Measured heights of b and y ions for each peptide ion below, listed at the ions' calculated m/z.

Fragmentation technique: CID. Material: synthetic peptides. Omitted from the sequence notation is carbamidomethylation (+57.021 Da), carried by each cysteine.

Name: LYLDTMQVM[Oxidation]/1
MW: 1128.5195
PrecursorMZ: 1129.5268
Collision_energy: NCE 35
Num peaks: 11
393.180 70 y3+
505.266 40 b4+
524.221 90 y4+
606.313 60 b5+
625.268 80 y5+
737.354 160 b6+
740.295 60 y6+
853.379 160 y7+
865.412 400 b7+
964.481 999 b8+
1016.443 10 y8+

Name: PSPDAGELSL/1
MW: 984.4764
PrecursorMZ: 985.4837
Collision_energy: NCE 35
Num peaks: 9
397.172 70 b4+
468.209 60 b5+
525.230 30 b6+
589.319 60 y6+
654.273 220 b7+
767.357 420 b8+
801.399 999 y8+
854.389 260 b9+
888.431 40 y9+

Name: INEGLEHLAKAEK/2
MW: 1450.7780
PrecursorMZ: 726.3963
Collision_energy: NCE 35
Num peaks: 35
228.134 80 b2+
276.155 90 y2+
330.208 10 y6++
347.193 350 y3+
357.177 110 b3+
397.196 80 b7++
398.737 40 y7++
414.198 120 b4+
453.738 30 b8++
463.259 30 y8++
475.287 300 y4+
489.256 30 b9++
519.801 20 y9++
527.282 70 b5+
546.325 420 y5+
548.311 599 y10++
553.304 90 b10++
588.822 190 b11++
612.833 739 y11++
653.344 819 b12++
656.325 100 b6+
659.409 390 y6+
669.854 999 y12++
793.384 370 b7+
796.468 859 y7+
906.468 490 b8+
925.510 609 y8+
977.505 609 b9+
1038.594 150 y9+
1095.616 529 y10+
1105.600 450 b10+
1176.637 160 b11+
1224.658 240 y11+
1305.680 400 b12+
1338.701 10 y12+

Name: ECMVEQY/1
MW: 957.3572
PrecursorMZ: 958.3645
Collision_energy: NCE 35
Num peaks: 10
290.081 30 b2+
310.140 60 y2+
421.121 250 b3+
439.182 110 y3+
520.189 310 b4+
538.251 100 y4+
649.232 490 b5+
669.291 130 y5+
777.291 999 b6+
829.322 10 y6+

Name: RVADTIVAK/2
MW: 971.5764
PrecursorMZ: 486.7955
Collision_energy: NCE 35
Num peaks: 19
147.113 110 y1+
218.150 420 y2+
272.148 20 b5++
317.218 210 y3+
327.214 20 b3+
328.690 50 b6++
359.211 30 y7++
378.224 120 b7++
413.743 20 b8++
430.302 20 y4+
442.241 819 b4+
531.350 619 y5+
543.289 170 b5+
646.377 10 y6+
656.373 849 b6+
717.414 30 y7+
755.441 999 b7+
816.483 50 y8+
826.478 669 b8+

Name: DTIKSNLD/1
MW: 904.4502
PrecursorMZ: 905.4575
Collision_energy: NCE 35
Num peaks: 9
330.166 50 b3+
448.204 20 y4+
458.261 100 b4+
545.293 220 b5+
576.299 490 y5+
659.336 280 b6+
689.383 240 y6+
772.420 999 b7+
790.430 350 y7+

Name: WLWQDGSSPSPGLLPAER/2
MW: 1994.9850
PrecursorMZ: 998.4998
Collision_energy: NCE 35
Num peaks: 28
300.171 10 b2+
472.251 609 y4+
486.250 40 b3+
585.336 270 y5+
614.309 30 b4+
698.420 30 y6+
729.336 130 b5+
755.441 50 y7+
786.357 20 b6+
848.918 430 y16++
852.494 569 y8+
873.389 50 b7+
905.460 10 y17++
939.526 50 y9+
960.421 140 b8+
1036.579 999 y10+
1123.611 380 y11+
1144.506 150 b10+
1210.643 100 y12+
1267.664 350 y13+
1298.580 10 b12+
1382.691 240 y14+
1411.664 150 b13+
1510.750 120 y15+
1524.748 480 b14+
1692.838 20 b16+
1696.829 30 y16+
1821.881 50 b17+

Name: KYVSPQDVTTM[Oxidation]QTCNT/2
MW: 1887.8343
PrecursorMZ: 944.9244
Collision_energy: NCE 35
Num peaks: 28
391.234 160 b3+
394.139 50 y3+
478.266 240 b4+
495.187 60 y4+
575.319 10 b5+
623.245 110 y5+
697.835 10 b12++
703.377 130 b6+
748.359 40 b13++
770.281 170 y6+
818.404 300 b7+
828.374 110 b14++
871.328 250 y7+
885.395 400 b15++
917.473 999 b8+
972.376 380 y8+
1018.520 410 b9+
1071.445 130 y9+
1119.568 270 b10+
1186.471 60 y10+
1266.604 290 b11+
1314.530 20 y11+
1394.662 240 b12+
1411.583 340 y12+
1495.710 170 b13+
1498.615 340 y13+
1597.683 20 y14+
1655.740 40 b14+

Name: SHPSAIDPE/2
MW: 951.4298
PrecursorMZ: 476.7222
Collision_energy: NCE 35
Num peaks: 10
225.098 30 b2+
245.113 849 y2+
360.140 320 y3+
403.196 100 b8++
409.183 20 b4+
433.206 10 y8++
593.304 330 b6+
708.331 999 b7+
728.346 30 y7+
805.384 20 b8+

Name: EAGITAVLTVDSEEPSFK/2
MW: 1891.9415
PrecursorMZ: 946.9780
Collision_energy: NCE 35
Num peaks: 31
294.181 20 y2+
371.193 30 b4+
381.213 20 y3+
472.240 20 b5+
478.266 619 y4+
543.277 60 b6+
607.309 230 y5+
626.309 30 y11++
642.346 230 b7+
736.351 90 y6+
755.430 250 b8+
818.427 10 y15++
823.383 270 y7+
846.938 50 y16++
856.477 140 b9+
882.457 10 y17++
938.410 719 y8+
955.546 60 b10+
1037.479 509 y9+
1070.573 140 b11+
1138.526 949 y10+
1157.605 40 b12+
1251.610 999 y11+
1286.647 100 b13+
1350.679 380 y12+
1415.690 509 b14+
1421.716 170 y13+
1512.743 10 b15+
1522.764 270 y14+
1599.775 20 b16+
1746.843 130 b17+

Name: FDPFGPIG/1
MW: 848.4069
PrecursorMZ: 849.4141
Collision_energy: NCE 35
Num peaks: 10
286.176 70 y3+
343.198 100 y4+
360.155 20 b3+
490.266 30 y5+
507.224 50 b4+
564.245 230 b5+
587.319 999 y6+
661.298 150 b6+
702.346 40 y7+
774.382 699 b7+

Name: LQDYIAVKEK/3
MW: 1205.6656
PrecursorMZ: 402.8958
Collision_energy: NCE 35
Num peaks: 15
242.150 120 b2+
252.163 10 y4++
276.155 10 y2+
287.682 30 y5++
344.224 10 y6++
357.177 20 b3+
425.755 70 y7++
483.269 999 y8++
503.319 60 y4+
520.240 40 b4+
530.787 10 b9++
547.298 280 y9++
574.356 100 y5+
633.324 20 b5+
687.440 30 y6+

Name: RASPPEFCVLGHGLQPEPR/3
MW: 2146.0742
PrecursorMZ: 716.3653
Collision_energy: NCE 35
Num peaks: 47
249.637 30 y4++
255.145 20 b5++
272.172 280 y2+
313.666 10 y5++
315.178 20 b3+
370.208 10 y6++
393.201 20 b7++
401.214 20 y3+
412.230 10 b4+
467.249 100 y8++
473.216 60 b8++
495.759 50 y9++
498.267 210 y4+
509.283 20 b5+
522.750 110 b9++
552.301 50 y10++
579.292 80 b10++
601.836 40 y11++
607.803 60 b11++
626.326 110 y5+
638.326 150 b6+
676.332 120 b12++
681.851 60 y12++
704.843 340 b13++
739.410 100 y6+
755.385 100 y13++
761.385 220 b14++
785.394 100 b7+
796.431 450 y7+
819.906 50 y14++
825.414 589 b15++
868.433 50 y15++
873.941 30 b16++
916.959 50 y16++
933.490 140 y8+
938.462 999 b17++
945.425 100 b8+
960.475 90 y17++
986.989 50 b18++
990.512 310 y9+
995.994 70 y18++
1044.493 150 b9+
1103.596 100 y10+
1157.577 140 b10+
1202.664 20 y11+
1214.599 180 b11+
1351.658 20 b12+

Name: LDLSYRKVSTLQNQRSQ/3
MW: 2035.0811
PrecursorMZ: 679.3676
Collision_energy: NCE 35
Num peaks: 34
229.118 88 b2+
342.202 29 b3+
374.703 59 b6++
390.210 118 y3+
429.234 29 b4+
437.230 59 y7++
488.285 235 b8++
518.268 206 y4+
531.801 88 b9++
580.805 59 y10++
582.325 206 b10++
592.298 88 b5+
632.311 764 y5+
638.867 147 b11++
644.852 59 y11++
702.896 88 b12++
722.903 59 y12++
748.399 59 b6+
760.370 999 y6+
804.434 294 y13++
823.947 59 b14++
847.950 793 y14++
873.454 264 y7+
876.494 118 b7+
901.997 147 b15++
904.492 617 y15++
945.513 206 b16++
962.006 323 y16++
974.501 118 y8+
975.562 118 b8+
1061.533 206 y9+
1062.594 118 b9+
1163.642 59 b10+
1276.726 29 b11+